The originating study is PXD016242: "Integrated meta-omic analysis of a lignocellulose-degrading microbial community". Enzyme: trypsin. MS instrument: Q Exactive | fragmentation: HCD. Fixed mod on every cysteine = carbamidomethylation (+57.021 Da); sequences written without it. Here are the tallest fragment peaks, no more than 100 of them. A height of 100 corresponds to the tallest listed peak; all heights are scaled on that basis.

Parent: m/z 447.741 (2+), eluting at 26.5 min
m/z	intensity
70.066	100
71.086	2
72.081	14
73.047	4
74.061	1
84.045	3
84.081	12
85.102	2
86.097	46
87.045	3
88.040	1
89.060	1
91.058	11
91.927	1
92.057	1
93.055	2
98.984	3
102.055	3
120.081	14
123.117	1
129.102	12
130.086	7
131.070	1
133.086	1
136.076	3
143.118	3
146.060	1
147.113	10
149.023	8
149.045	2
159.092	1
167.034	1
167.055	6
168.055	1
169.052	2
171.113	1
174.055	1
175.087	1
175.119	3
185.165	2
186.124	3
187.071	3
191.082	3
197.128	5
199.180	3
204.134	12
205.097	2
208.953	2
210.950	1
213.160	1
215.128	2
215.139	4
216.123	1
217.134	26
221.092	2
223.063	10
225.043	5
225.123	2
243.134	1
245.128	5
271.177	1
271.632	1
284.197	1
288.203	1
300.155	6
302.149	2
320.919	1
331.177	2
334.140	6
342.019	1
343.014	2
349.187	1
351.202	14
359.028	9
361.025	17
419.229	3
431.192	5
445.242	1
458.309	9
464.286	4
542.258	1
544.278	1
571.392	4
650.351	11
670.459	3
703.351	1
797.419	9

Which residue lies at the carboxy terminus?
K = lysine.

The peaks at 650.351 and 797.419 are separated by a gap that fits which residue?
Here the gap is 147.068, a match for phenylalanine (F) with its residue mass of 147.068.

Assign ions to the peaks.
Imm-P	70.066
Imm-L/I	86.097
a2	217.134
Imm-F	120.081
y3	351.202
y2	204.134
Imm-K-NH3	84.081
y1-H2O	129.102
y6	650.351
y1	147.113
y7	797.419
y1-NH3	130.086
internal GEI	300.155
internal FGE	334.140
b2	245.128
b4	431.192
y4	464.286
internal EI-CO	215.139
y2-H2O	186.124
Imm-E-H2O	84.045
Imm-E	102.055
internal GE	187.071
internal FG	205.097
b3	302.149
internal EI-H2O	225.123
b5	544.278
internal EI	243.134

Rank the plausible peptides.
PFGEIFGK
Chance of being right: 99%

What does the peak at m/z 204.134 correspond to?
At m/z 204.134: y2, corresponding to the last 2 residues (GK), charge 1+.